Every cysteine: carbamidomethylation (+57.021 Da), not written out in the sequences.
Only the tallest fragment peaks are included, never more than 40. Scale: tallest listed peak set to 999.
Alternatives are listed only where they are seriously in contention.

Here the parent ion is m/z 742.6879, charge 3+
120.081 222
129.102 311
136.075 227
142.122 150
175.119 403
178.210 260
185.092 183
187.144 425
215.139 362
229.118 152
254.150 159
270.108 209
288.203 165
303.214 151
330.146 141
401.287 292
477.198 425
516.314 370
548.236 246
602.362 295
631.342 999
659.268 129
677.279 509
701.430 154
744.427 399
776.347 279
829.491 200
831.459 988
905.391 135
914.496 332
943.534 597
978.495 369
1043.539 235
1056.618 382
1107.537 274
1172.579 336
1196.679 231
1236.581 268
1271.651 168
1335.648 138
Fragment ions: 175.119 = y1 +R, 288.203 = y2 +I, 401.287 = y3 +I, 516.314 = y4 +D, 631.342 = y5 +D, 744.427 = y6 +I, 831.459 = y7 +S, 978.495 = y8 +M(ox), 1107.537 = y9 +E, 1236.581 = y10 +E, 1335.648 = y11 +V, 215.139 = b2 +IT, 914.496 = y8-CH4SO, 1043.539 = y9-CH4SO, 1172.579 = y10-CH4SO, 1271.651 = y11-CH4SO, 187.144 = a2, 185.092 = int(PS), 229.118 = int(EV), 477.198 = int(PSYE), 548.236 = int(PSYEA), 677.279 = int(PSYEAE), 136.075 = imm Y
Peptide call: ITPSYEAEVEEM(ox)SIDDIIR [0.99]
PTMs: oxidation on M12; Molecular formula: C95H152N22O37S; Intensity explained: 67%; Bond coverage: 12 of 18; Residues whose order the peaks leave open: I1-T2, P3-E8

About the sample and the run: In terms of species, the sample is from Borreliella burgdorferi. Sample details: run type: fraction series; strain: B31-5A4; extract: total proteome, high pH reversed-phase fractionation; fraction: fraction 11.